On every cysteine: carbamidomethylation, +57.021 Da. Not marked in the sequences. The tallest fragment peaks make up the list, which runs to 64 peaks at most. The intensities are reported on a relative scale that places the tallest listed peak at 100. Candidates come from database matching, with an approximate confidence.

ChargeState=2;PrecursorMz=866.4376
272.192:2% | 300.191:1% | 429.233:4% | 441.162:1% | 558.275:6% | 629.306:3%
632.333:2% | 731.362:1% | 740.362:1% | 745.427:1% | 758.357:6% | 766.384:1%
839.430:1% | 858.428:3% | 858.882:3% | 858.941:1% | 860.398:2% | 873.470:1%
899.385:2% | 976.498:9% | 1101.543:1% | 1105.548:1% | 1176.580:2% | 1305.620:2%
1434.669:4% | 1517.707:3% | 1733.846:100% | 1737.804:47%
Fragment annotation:
632.333,y5
745.427,y6 +I
873.470,y7 +Q
766.384,y12^2
Possible sequences:
#1 LSEGEK[+86.0368]EQISEQLR, 0.35
#2 something else, 0.65

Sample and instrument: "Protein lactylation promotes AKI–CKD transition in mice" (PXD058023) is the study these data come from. In terms of species, the sample is from Mus musculus. Conditions of this sample: material: kidney. Digestion protease: trypsin. MS/MS acquired on timsTOF Pro. Charge deconvolution was applied to those fragments whose charge was readable.